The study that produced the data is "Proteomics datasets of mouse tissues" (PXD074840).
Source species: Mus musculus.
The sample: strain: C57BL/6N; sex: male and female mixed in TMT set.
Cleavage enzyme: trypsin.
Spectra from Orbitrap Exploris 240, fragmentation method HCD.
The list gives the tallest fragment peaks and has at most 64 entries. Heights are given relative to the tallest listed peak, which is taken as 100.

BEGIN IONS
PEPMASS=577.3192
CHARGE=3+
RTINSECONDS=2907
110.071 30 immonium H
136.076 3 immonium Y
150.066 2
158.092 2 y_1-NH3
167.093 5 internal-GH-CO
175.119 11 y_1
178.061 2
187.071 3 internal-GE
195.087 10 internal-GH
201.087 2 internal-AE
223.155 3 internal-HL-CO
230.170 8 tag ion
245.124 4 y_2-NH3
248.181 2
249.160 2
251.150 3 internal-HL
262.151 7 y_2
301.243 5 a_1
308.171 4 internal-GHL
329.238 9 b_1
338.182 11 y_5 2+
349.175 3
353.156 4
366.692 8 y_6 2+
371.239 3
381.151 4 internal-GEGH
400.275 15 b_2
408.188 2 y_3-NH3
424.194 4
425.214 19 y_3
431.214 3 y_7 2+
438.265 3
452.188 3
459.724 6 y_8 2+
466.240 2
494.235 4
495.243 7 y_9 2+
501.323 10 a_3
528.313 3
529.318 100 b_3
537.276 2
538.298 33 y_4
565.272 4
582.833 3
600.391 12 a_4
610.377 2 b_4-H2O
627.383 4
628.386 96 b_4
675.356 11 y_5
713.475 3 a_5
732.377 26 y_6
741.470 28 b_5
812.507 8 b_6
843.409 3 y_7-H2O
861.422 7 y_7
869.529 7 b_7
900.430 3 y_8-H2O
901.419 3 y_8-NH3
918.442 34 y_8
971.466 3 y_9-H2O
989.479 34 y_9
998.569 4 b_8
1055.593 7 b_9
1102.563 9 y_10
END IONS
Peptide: [+229.1629]-VAEVLAGEGHLYSR (confident)
Modifications: a TMT 6/10/11-plex tag on the N-terminus
Molecular formula: C74[13C]4H125N20[15N]O23
Share of listed intensity explained: 93%
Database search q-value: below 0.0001
From protein: Fatty acid synthase (Fasn, P19096)
Protein positions: 1237-1250
Species: Mus musculus
Observed mass: 1728.936 Da